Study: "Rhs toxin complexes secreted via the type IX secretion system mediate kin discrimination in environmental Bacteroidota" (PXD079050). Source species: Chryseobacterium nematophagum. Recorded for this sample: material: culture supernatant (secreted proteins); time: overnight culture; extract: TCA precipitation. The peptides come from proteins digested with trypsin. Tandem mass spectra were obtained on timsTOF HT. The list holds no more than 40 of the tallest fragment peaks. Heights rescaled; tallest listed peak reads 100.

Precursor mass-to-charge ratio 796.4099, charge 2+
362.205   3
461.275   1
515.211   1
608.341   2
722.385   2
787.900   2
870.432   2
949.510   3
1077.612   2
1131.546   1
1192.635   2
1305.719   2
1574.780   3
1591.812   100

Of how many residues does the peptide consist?
Length: 15 residues.

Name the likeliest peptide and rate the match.
GGGDLDKNLNFVNTK (0.99)

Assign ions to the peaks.
1591.812 is p; 949.510 is y8; 362.205 is y3; 787.900 is p-NH3 2+; 722.385 is y6; 1192.635 is y10; 1077.612 is y9; 1305.719 is y11; 608.341 is y5; 870.432 is b9; 1131.546 is b11; 515.211 is b6; 461.275 is y4

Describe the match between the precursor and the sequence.
The theoretical m/z is 796.4074, which gives an error of +3.2 ppm.

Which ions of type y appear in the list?
y3, y4, y5, y6, y8, y9, y10 and y11.